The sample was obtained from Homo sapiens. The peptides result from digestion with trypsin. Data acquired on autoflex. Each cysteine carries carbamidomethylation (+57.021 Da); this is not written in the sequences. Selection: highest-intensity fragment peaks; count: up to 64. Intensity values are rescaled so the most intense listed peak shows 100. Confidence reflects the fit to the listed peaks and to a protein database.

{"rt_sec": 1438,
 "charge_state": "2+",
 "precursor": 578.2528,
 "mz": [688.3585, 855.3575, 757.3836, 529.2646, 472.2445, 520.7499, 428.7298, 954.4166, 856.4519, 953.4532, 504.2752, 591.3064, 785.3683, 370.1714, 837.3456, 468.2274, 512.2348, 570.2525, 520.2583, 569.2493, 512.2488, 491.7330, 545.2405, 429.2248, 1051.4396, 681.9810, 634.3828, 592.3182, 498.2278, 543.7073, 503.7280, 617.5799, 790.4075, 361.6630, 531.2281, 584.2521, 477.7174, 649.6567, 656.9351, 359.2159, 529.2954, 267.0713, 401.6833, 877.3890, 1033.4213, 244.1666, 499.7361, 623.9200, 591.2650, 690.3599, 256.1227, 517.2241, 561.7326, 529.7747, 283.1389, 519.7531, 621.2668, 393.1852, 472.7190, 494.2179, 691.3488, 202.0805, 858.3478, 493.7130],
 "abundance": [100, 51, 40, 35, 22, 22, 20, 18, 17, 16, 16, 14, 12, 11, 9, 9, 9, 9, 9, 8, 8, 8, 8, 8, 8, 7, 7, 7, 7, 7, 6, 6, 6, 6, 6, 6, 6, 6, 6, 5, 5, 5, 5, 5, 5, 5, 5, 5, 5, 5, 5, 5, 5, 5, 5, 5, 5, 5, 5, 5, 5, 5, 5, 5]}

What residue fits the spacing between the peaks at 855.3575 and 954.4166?
The observed gap, 99.0591, agrees with the residue mass of valine (V), 99.0684.

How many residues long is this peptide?
Number of residues: 10.

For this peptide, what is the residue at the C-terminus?
R, that is, arginine.

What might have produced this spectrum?
1. NSVS(+79.97)PSESLR	99%

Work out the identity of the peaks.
{"b2+": 202.0805, "int. VS(+79.97)": 267.0713, "b3-H2O+": 283.1389, "b4-H3PO4+": 370.1714, "y8-H3PO4++": 428.7298, "y9-H3PO4++": 472.2445, "y8++": 477.7174, "y4+": 504.2752, "parent-H3PO4++": 529.2646, "parent-H2O++": 569.2493, "y5+": 591.3064, "y6+": 688.3585, "y7-H3PO4+": 757.3836, "y7-H2O+": 837.3456, "y7+": 855.3575, "y8-H3PO4+": 856.4519, "y8+": 954.4166}